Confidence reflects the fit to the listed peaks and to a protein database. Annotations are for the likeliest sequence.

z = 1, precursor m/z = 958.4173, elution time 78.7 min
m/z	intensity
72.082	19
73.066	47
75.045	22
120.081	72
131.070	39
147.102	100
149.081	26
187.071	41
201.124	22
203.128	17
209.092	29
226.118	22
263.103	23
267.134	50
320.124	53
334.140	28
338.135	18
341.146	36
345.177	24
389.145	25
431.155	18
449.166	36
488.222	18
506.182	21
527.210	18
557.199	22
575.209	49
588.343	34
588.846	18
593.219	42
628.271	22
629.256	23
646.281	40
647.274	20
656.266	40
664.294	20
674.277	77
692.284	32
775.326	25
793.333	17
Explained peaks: 267.13 = y2 +TF, 187.07 = b2 +GE, 334.14 = b3 +F, 449.17 = b4 +D, 506.18 = b5 +G, 593.22 = b6 +S, 692.28 = b7 +V, 793.33 = b8 +T, 431.16 = b4-H2O, 575.21 = b6-H2O, 674.28 = b7-H2O, 775.33 = b8-H2O, 664.29 = a7, 201.12 = int(VT), 263.10 = int(FD), 320.12 = int(FDG), 345.18 = int(GSVT), 72.08 = V immonium, 120.08 = F immonium
Ranking:
#1 GEFDGSVTF (very strong)
PTMs: none; Formula: C43H59N9O16; Bond coverage: 7 of 8; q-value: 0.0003; Protein: Regulator of MON1-CCZ1 complex (RMC1, Q96DM3); Species: Homo sapiens; Observed mass: 957.410 Da; Order taken from the database: G1-E2

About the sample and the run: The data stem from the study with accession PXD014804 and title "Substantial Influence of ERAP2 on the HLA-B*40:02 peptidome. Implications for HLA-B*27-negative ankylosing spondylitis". The biological source of the sample is Homo sapiens. Recorded for this sample: strain: HMy2.C1R transfected with HLA-B*40:02; material: B lymphoblastoid cells; extract: HLA class I-bound peptides (W6/32 immunoaffinity, acid elution). Measurement was carried out with no protease digestion. Spectra from Q Exactive, fragmentation method HCD.